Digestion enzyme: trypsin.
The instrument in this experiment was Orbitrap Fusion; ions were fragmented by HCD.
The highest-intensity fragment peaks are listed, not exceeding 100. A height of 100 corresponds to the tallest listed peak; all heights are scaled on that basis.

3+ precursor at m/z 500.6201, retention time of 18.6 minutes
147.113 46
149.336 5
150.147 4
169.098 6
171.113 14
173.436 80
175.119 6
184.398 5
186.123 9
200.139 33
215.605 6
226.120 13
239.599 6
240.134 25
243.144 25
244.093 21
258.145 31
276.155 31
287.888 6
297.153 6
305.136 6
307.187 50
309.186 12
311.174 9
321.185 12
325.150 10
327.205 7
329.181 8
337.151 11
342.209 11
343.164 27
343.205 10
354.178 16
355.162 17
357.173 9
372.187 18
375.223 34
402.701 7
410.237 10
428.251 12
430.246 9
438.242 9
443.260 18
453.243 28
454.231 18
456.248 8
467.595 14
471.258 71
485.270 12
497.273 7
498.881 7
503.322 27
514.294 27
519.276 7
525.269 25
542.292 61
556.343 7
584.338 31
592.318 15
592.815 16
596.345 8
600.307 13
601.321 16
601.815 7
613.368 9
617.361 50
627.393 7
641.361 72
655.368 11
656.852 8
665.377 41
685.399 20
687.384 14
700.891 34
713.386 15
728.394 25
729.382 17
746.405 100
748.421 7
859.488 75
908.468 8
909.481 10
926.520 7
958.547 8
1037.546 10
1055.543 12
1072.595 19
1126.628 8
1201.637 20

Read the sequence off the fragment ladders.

A neutral mass of 1498.838 Da follows from the precursor at m/z 500.6201 with charge 3+.

We read the y series from the C-terminus, starting from water plus a proton (19.018):
y1 147.113: +128.095 = K
y2 276.155: +129.042 = E
y3 375.223: +99.068 = V
y4 503.322: +128.099 = K
y5 617.361: +114.039 = N
y6 746.405: +129.044 = E
y7 859.488: +113.083 = L/I
y8 958.547: +99.059 = V
y9 1072.595: +114.048 = N
y10 1201.637: +129.042 = E
From the final y ion to the whole peptide (MH+): 298.21 = a gap, left open

b-ion series, N-terminus onward, starting at 1.007 (a proton):
b2 171.113: +170.106 = perhaps A + V, or G + L/I (order unknown)
b4 428.251: +257.138 = perhaps E + K, or R + T (order unknown)
b5 542.292: +114.041 = N
b6 641.361: +99.069 = V

The complement of y 1201.637 lies 128.10 from b 171.113: K

The steps fix <gap 170.106>KENVLENKVEK, where a mass stands for residues that they leave open. Read L as L or I.

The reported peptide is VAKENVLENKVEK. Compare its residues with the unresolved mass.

VA weighs 170.106, for the gap of 170.106.
Whole peptide: calculated 1498.836 Da, measured 1498.838.

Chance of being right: 99%
Fragment matches: 147.113: y1 | 171.113: b2 | 200.139: int(AK) | 243.144: int(NK) | 244.093: int(EN) | 258.145: y2-H2O | 276.155: y2 | 309.186: y5^2 | 311.174: int(AKE-H2O) | 321.185: b6^2 | 327.205: int(NVL) | 329.181: int(AKE) | 354.178: int(KEN-H2O) | 372.187: int(KEN) | 375.223: y3 | 410.237: b4-H2O | 428.251: b4 | 430.246: y7^2 | 456.248: int(ENVL) | 467.595: y12^3 | 471.258: int(KENV) | 485.270: int(LENK) | 503.322: y4 | 514.294: a5 | 525.269: b5-NH3 | 542.292: b5 | 592.318: y10-H2O^2 | 592.815: y10-NH3^2 | 601.321: y10^2 | 613.368: a6 | 617.361: y5 | 641.361: b6 | 656.852: y11-NH3^2 | 665.377: y11^2 | 700.891: y12^2 | 728.394: y6-H2O | 729.382: y6-NH3 | 746.405: y6 | 859.488: y7 | 958.547: y8 | 1072.595: y9 | 1201.637: y10